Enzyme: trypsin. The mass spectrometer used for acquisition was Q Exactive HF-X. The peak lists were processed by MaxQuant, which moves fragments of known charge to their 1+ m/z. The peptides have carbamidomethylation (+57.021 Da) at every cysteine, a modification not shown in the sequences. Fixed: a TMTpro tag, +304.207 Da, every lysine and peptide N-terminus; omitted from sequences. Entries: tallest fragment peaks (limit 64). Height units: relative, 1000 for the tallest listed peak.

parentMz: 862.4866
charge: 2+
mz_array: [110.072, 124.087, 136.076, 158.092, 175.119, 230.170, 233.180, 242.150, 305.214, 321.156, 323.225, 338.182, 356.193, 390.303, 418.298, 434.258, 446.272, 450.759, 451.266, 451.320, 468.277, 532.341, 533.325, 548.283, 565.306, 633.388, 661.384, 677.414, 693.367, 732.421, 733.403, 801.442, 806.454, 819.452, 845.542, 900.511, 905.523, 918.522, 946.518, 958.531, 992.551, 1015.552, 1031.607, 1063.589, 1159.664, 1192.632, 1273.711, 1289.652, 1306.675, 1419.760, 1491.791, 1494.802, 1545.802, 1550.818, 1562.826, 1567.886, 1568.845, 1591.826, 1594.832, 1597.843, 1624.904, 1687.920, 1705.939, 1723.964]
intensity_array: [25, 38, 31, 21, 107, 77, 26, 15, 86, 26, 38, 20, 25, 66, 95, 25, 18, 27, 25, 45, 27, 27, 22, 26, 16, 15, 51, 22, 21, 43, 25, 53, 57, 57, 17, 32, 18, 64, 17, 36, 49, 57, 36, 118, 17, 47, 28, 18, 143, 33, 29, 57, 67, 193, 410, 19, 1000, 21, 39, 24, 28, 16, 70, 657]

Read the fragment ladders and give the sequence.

Precursor m/z = 862.4866, charge = 2+, neutral mass = 1722.959 Da.

y ions read from the C-terminal end; the starting point is water plus a proton (19.018):
y1 175.119: +156.101 = R
y2 338.182: +163.063 = Y
y3 451.266: +113.084 = L/I
y4 565.306: +114.040 = N
y5 693.367: +128.061 = Q
y6 806.454: +113.087 = L/I
y7 905.523: +99.069 = V
y8 992.551: +87.028 = S
y9 1063.589: +71.038 = A
y10 1192.632: +129.043 = E
y11 1306.675: +114.043 = N
Remainder from the last y ion to MH+: 417.29 = L/I with the terminal +304.21

Beginning at a proton (1.007), read the b ions from the N-terminus:
b1 418.298: +417.291 = L/I with the terminal +304.21
b2 532.341: +114.043 = N
b3 661.384: +129.043 = E
b4 732.421: +71.037 = A
b5 819.452: +87.031 = S
b6 918.522: +99.070 = V
b7 1031.607: +113.085 = L/I
b8 1159.664: +128.057 = Q
b9 1273.711: +114.047 = N
MH+ minus water minus the last b ion: 432.24 = an unassigned stretch

The matched peptide is LNEASVLQNLYR, calculated mass 1722.959 Da. The steps do not tell L from I, so the letters chosen there are not shown by the ladders.

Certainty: firm
Labelled peaks: 136.076 immonium Y | 158.092 y1-NH3 | 175.119 y1 | 305.214 tag ion | 321.156 y2-NH3 | 338.182 y2 | 356.193 int(LQN) | 390.303 a1 | 418.298 b1 | 451.266 y3 | 532.341 b2 | 548.283 y4-NH3 | 565.306 y4 | 633.388 a3 | 661.384 b3 | 693.367 y5 | 732.421 b4 | 801.442 b5-H2O | 806.454 y6 | 819.452 b5 | 900.511 b6-H2O | 905.523 y7 | 918.522 b6 | 992.551 y8 | 1031.607 b7 | 1063.589 y9 | 1159.664 b8 | 1192.632 y10 | 1273.711 b9 | 1289.652 y11-NH3 | 1306.675 y11 | 1723.964 precursor